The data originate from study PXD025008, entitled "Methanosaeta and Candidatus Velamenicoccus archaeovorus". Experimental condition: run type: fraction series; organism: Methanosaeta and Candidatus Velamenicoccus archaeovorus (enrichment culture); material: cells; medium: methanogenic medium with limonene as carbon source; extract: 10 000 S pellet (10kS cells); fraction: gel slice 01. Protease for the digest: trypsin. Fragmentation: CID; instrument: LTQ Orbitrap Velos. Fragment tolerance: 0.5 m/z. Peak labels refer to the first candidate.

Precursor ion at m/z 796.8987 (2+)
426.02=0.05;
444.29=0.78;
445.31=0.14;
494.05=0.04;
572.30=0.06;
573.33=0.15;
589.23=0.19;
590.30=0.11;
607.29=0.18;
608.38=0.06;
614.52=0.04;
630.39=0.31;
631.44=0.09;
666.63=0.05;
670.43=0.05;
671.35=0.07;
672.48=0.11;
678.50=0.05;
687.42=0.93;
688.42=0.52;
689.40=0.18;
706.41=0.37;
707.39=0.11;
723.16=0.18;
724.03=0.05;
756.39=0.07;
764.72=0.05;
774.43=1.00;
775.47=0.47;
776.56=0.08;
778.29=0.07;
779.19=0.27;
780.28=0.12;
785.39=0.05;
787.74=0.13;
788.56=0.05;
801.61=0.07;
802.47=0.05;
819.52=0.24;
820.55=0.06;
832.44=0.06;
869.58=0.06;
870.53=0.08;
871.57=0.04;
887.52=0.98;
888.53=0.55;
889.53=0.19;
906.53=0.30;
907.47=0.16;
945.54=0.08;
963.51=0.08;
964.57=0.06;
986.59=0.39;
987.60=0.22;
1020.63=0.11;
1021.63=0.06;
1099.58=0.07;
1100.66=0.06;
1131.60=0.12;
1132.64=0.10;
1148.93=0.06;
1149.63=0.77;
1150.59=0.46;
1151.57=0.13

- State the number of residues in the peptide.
  Length: 15 residues.

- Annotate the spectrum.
  y4	444.29
y5	573.33
y6	630.39
y7	687.42
y8	774.43
y9	887.52
y10	986.59
y11	1099.58
y12²⁺	614.52
b5	607.29
b6	706.41
b7	819.52
b8	906.53
b9	963.51
b10	1020.63
b11	1149.63
y7-NH3	670.43
y8-H2O	756.39
y9-H2O	869.58
y9-NH3	870.53
b5-H2O	589.23
b7-H2O	801.61
b9-H2O	945.54
b11-H2O	1131.60
a6	678.50
y4 isotope	445.31
b5 isotope	608.38
y6 isotope	631.44
y7 isotope	688.42
b6 isotope	707.39
y8 isotope	775.47
b7 isotope	820.55
y9-NH3 isotope	871.57
y9 isotope	888.53
b8 isotope	907.47
b9 isotope	964.57
y10 isotope	987.60
b10 isotope	1021.63
y11 isotope	1100.66
b11-H2O isotope	1132.64
b11 isotope	1150.59

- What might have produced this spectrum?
  SYDQLVLSGGEPTAR
Estimated confidence: near certain
Not ruled out: none

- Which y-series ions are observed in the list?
  y4, y5, y6, y7, y8, y9, y10, y11 and y12.

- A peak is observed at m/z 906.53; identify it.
  The identity of the m/z 906.53 peak is b8: the first 8 residues (SYDQLVLS), charge 1+.

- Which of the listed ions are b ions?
  b5, b6, b7, b8, b9, b10 and b11.

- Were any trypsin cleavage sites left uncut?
  Zero.